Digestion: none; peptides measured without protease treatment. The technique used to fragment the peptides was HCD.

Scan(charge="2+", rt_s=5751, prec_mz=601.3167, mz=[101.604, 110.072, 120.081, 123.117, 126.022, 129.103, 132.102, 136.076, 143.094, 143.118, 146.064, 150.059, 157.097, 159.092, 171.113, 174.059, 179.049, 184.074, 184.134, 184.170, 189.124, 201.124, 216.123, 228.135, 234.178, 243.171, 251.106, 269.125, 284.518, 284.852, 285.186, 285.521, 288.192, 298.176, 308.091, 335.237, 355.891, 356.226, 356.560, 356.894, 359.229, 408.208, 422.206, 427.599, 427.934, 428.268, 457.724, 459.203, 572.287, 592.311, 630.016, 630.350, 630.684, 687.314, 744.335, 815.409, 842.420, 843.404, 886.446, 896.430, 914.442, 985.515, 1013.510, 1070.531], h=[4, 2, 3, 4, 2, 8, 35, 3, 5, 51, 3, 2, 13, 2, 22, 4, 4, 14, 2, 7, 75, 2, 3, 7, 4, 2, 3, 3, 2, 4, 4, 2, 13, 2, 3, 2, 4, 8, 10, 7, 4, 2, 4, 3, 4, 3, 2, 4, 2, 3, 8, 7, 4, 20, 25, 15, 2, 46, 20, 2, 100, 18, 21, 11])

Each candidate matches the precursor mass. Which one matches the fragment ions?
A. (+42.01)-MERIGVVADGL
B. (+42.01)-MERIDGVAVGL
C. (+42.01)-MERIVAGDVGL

B

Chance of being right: 99%
Peak labels:
129.103	internal GV-28
132.102	y1
146.064	a1
157.097	internal GV
171.113	y2-18
174.059	b1
189.124	y2
228.135	internal GVA
288.192	y3
359.229	y4
422.206	b7^2
457.724	b8^2
459.203	b3
572.287	b4
592.311	p-18^2
630.350	y7
687.314	b5
744.335	b6
815.409	a7
843.404	b7
886.446	a8
896.430	b8-18
914.442	b8
985.515	a9
1013.510	b9
1070.531	b10